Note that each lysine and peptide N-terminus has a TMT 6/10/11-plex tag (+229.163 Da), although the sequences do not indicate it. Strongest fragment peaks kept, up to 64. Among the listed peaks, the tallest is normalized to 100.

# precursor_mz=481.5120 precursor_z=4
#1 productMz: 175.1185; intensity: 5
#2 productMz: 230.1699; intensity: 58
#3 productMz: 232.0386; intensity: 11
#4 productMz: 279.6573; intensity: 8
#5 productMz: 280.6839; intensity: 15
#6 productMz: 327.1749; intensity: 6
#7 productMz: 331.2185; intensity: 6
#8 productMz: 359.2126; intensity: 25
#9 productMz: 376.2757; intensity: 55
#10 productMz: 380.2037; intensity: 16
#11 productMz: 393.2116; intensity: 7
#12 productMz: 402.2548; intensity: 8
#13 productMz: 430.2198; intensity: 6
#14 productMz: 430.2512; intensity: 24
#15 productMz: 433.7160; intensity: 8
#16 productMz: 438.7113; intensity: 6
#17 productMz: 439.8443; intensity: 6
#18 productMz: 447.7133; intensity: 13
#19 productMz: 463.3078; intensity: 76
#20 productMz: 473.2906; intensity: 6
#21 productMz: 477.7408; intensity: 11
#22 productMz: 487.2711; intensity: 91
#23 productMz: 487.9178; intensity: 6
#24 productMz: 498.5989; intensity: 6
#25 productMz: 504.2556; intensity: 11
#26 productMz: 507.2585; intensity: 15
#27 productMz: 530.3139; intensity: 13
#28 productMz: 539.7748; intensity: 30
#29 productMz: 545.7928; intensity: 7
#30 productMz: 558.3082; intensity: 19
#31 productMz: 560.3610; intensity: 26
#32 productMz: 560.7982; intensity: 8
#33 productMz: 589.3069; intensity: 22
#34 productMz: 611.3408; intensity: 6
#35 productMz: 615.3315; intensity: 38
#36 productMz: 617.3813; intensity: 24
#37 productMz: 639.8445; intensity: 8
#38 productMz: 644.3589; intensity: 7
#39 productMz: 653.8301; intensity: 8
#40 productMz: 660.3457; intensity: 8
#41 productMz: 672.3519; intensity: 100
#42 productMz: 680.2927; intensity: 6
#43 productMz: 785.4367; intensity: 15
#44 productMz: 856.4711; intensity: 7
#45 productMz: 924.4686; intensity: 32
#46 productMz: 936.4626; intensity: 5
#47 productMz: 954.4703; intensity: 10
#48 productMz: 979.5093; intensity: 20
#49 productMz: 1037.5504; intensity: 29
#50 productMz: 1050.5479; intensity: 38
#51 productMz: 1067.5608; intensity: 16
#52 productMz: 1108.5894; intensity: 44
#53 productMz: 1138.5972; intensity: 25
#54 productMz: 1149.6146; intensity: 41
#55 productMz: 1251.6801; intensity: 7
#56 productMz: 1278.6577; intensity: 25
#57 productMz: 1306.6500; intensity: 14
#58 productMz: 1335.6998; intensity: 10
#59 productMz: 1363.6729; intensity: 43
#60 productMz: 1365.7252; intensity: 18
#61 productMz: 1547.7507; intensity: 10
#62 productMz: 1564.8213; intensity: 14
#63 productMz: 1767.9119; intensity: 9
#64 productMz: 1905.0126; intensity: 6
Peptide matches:
1) EAGAGGLAIAVEGPSK and a calcium ion in place of two protons (+37.947 Da), position not fixed by the fragments - 90%
Measured neutral mass: 1922.019 Da
Explained peaks: 376.2757 (y1+); 463.3078 (y2+); 560.3610 (y3+); 280.6839 (y3++); 617.3813 (y4+); 954.4703 (y7+); 477.7408 (y7++); 1067.5608 (y8+); 1138.5972 (y9+); 1251.6801 (y10+); 1365.7252 (y12+); 1564.8213 (y15+); 359.2126 (b1+); 430.2512 (b2+); 487.2711 (b3+); 558.3082 (b4+); 615.3315 (b5+); 672.3519 (b6+); 785.4367 (b7+); 856.4711 (b8+); 1306.6500 (b12+); 1363.6729 (b13+); 1547.7507 (b15+); 936.4626 (y7-H2O+); 560.7982 (y9-H2O++); 331.2185 (a1+); 402.2548 (a2+); 530.3139 (a4+); 644.3589 (a6+); 1278.6577 (a12+); 230.1699 (intact tag)

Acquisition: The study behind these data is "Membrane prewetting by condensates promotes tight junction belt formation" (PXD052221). Organism: Canis lupus familiaris. Experimental condition: strain: MDCK-II. Peptides were generated by digestion with trypsin. These spectra were measured on Orbitrap Fusion Lumos.